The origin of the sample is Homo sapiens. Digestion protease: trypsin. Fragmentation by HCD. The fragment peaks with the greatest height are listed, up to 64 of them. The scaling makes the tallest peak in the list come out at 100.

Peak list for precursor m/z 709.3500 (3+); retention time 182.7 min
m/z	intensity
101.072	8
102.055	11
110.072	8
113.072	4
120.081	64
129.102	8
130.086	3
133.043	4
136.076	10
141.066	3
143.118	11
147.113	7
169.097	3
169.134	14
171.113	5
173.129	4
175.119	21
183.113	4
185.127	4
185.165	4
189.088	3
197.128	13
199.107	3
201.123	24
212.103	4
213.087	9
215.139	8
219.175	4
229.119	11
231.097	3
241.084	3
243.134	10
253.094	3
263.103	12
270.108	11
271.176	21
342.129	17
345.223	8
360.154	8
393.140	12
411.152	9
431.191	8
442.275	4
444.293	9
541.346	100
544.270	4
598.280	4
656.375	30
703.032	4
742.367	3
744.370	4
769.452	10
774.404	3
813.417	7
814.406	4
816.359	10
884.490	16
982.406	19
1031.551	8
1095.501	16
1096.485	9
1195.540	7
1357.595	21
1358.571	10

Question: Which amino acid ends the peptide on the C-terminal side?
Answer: R, arginine.

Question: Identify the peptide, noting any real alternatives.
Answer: [-17.0265]-QETSLTSHDLFDIDPVVAR
Posterior probability: 0.99

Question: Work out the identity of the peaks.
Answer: 175.119 -> y1; 345.223 -> y3; 444.293 -> y4; 541.346 -> y5; 271.176 -> y5++; 656.375 -> y6; 769.452 -> y7; 884.490 -> y8; 1031.551 -> y9; 241.084 -> b2; 342.129 -> b3; 982.406 -> b9; 1095.501 -> b10; 1357.595 -> b12; 411.152 -> b4-H2O; 213.087 -> a2; 143.118 -> int(VA-CO); 169.134 -> int(PV-CO); 171.113 -> int(VA); 173.129 -> int(SL-CO); 183.113 -> int(SL-H2O); 189.088 -> int(TS); 197.128 -> int(PV); 201.123 -> int(SL); 215.139 -> int(LT); 229.119 -> int(DL); 231.097 -> int(ET); 253.094 -> int(HD); 263.103 -> int(FD); 101.072 -> immonium Q; 102.055 -> immonium E; 110.072 -> immonium H; 120.081 -> immonium F